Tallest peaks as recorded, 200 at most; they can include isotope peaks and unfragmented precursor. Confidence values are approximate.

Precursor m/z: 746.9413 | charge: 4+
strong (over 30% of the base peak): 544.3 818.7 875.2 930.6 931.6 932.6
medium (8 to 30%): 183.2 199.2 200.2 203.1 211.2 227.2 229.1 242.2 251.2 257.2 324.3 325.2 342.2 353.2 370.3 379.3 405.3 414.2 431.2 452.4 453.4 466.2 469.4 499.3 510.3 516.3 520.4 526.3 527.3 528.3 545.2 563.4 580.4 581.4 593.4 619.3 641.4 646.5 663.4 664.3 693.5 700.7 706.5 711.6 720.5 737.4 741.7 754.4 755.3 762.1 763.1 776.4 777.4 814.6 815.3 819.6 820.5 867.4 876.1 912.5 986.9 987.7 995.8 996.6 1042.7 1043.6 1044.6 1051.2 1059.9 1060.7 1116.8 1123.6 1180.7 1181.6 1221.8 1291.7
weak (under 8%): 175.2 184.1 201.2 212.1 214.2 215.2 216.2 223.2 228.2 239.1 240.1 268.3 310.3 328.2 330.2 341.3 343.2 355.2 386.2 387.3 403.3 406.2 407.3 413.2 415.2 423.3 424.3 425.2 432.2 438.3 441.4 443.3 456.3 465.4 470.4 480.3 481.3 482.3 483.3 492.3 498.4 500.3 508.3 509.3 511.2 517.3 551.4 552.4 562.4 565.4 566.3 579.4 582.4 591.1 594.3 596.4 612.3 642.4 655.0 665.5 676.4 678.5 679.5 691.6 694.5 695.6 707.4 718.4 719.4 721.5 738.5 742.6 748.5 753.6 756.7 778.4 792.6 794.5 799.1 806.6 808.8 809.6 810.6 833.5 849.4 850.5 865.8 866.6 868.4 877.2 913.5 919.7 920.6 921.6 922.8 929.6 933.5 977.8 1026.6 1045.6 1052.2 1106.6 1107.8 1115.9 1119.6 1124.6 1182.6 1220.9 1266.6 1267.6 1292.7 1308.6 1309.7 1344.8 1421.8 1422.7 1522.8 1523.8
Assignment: TTNNIPLLQQILLTLQHLPLTVDHLK(+8.01)
Probability correct: 99%
Elemental formula: C130[13C]6H230N34[15N]2O38
Monoisotopic mass: 2983.7314 Da
Explained intensity: 38%
Measured neutral mass: 2983.736 Da
Residues whose order the peaks leave open: L15-Q16, L25-K26
Fragment matches: 268.3 y2 | 405.3 y3 | 520.4 y4 | 619.3 y5 | 720.5 y6 | 833.5 y7 | 930.6 y8 | 1043.6 y9 | 1180.7 y10 | 1421.8 y12 | 711.6 y12 2+ | 1522.8 y13 | 762.1 y13 2+ | 818.7 y14 2+ | 875.2 y15 2+ | 995.8 y17 2+ | 1059.9 y18 2+ | 203.1 b2 | 431.2 b4 | 544.3 b5 | 641.4 b6 | 754.4 b7 | 867.4 b8 | 1123.6 b10 | 251.2 y2-NH3 | 1291.7 y11-NH3 | 413.2 b4-H2O | 414.2 b4-NH3 | 526.3 b5-H2O | 527.3 b5-NH3 | 737.4 b7-NH3 | 850.5 b8-NH3 | 516.3 a5 | 406.2 y3 iso1 | 432.2 b4 iso1 | 528.3 b5-NH3 iso1 | 545.2 b5 iso1 | 642.4 b6 iso1 | 721.5 y6 iso1 | 738.5 b7-NH3 iso1 | 755.3 b7 iso1 | 868.4 b8 iso1 | 1044.6 y9 iso1 | 1124.6 b10 iso1 | 1181.6 y10 iso1 | 1292.7 y11-NH3 iso1 | 1422.7 y12 iso1 | 1523.8 y13 iso1

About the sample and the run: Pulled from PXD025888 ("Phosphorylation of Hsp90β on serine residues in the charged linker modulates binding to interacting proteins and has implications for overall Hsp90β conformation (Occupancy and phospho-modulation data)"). Sample species: Homo sapiens. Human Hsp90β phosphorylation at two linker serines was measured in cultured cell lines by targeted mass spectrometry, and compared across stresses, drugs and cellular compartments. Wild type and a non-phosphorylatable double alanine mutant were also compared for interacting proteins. Measurements were performed with Orbitrap Fusion as the instrument. Fragments were measured at unit resolution, so match them within 0.5 m/z.